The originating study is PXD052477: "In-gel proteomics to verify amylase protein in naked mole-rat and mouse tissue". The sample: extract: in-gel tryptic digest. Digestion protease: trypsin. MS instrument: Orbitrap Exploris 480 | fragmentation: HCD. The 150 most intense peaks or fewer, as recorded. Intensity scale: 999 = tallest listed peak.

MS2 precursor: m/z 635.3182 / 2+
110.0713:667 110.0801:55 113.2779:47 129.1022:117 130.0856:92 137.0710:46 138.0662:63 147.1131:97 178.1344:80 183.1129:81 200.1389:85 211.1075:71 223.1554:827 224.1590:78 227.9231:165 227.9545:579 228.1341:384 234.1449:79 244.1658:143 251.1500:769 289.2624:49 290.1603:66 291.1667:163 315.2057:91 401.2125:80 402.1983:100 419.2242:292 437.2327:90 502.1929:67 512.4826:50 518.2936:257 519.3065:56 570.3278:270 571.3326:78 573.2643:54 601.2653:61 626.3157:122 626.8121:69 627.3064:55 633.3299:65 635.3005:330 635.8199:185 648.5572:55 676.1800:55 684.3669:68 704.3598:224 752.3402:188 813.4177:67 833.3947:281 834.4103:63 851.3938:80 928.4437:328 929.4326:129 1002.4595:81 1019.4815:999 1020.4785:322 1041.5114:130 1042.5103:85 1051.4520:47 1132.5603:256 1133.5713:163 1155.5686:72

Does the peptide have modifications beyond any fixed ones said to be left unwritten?
Nope.

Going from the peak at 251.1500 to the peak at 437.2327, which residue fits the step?
The gap is 186.0827, which matches tryptophan (W), residue mass 186.0793.

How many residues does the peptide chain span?
Its length is 11 residues.

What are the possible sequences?
HLWEADVQGSK
Confidence: high, 99%

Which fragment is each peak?
147.1131 -> y1, 234.1449 -> y2, 291.1667 -> y3, 419.2242 -> y4, 518.2936 -> y5, 633.3299 -> y6, 704.3598 -> y7, 833.3947 -> y8, 1019.4815 -> y9, 1132.5603 -> y10, 251.1500 -> b2, 437.2327 -> b3, 752.3402 -> b6, 851.3938 -> b7, 129.1022 -> y1-H2O, 130.0856 -> y1-NH3, 401.2125 -> y4-H2O, 402.1983 -> y4-NH3, 1002.4595 -> y9-NH3, 223.1554 -> a2, 626.3157 -> precursor-H2O(2+), 200.1389 -> internal-VQ-CO, 228.1341 -> internal-VQ, 502.1929 -> internal-WEAD, 110.0713 -> imm H, 224.1590 -> a2 13C, 626.8121 -> precursor-H2O(2+) 13C, 1020.4785 -> y9 13C, 1133.5713 -> y10 13C

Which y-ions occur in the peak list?
y1, y2, y3, y4, y5, y6, y7, y8, y9 and y10.

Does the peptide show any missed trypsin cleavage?
Zero.

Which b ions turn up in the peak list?
b2, b3, b6 and b7.

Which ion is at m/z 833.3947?
m/z 833.3947 = y8; the last 8 residues (EADVQGSK), charge 1+.